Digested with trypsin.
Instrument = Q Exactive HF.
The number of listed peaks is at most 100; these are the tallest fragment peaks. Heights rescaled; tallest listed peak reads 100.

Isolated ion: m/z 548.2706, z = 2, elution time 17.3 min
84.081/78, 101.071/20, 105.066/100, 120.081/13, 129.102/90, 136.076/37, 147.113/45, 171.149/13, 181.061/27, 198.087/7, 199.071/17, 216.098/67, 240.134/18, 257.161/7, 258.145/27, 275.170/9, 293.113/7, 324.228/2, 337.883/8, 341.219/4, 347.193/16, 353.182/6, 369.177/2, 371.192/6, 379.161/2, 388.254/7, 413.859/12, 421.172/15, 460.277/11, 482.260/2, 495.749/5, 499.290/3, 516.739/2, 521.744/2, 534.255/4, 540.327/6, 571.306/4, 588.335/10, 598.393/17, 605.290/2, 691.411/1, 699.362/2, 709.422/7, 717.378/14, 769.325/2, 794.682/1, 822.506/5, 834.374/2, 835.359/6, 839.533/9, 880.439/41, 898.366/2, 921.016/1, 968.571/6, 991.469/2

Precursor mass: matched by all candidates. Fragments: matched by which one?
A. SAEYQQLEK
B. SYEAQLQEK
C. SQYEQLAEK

(C)
Counting the matched b and y ions gives 1 for A, 1 for B and 8 for C.

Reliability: very high
What each peak is:
y1 +K 147.113
y3 +AE 347.193
y4 +L 460.277
y5 +Q 588.335
y6 +E 717.378
y7 +Y 880.439
b2 +SQ 216.098
b3 +Y 379.161
y1-H2O 129.102
y2-H2O 258.145
y5-NH3 571.306
y6-H2O 699.362
y8-NH3 991.469
y8-H2O(2+) 495.749
b2-H2O 198.087
b2-NH3 199.071
internal-EQL-H2O 353.182
internal-EQL 371.192
internal-QYE 421.172
internal-YEQL 534.255
imm K-NH3 84.081
imm Q 101.071
imm Y 136.076